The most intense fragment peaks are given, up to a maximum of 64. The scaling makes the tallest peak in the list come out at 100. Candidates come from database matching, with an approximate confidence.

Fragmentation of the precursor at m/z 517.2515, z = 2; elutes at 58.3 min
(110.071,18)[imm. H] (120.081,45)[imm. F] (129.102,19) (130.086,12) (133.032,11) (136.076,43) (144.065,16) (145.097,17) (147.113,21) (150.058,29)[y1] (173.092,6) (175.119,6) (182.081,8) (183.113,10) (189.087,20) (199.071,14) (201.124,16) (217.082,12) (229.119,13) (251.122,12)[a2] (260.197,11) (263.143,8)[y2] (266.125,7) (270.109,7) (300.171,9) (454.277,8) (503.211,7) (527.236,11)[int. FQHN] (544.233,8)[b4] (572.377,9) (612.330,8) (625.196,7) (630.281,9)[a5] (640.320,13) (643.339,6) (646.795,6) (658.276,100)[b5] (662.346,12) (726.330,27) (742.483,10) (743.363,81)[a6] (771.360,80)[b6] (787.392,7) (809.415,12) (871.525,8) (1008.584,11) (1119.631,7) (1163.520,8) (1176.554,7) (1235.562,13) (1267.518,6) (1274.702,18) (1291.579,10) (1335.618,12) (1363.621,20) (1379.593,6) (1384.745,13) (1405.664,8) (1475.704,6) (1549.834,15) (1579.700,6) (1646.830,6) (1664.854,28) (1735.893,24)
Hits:
* MFQHNIIM (95%)
Chemical formula: C46H72N12O11S2 | Explained intensity: 39% | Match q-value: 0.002 | Stretches of unproven order: M1-H4

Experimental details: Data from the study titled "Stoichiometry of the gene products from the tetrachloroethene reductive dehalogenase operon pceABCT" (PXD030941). Protein digestion was performed with trypsin. For these measurements the instrument was Orbitrap Exploris 480.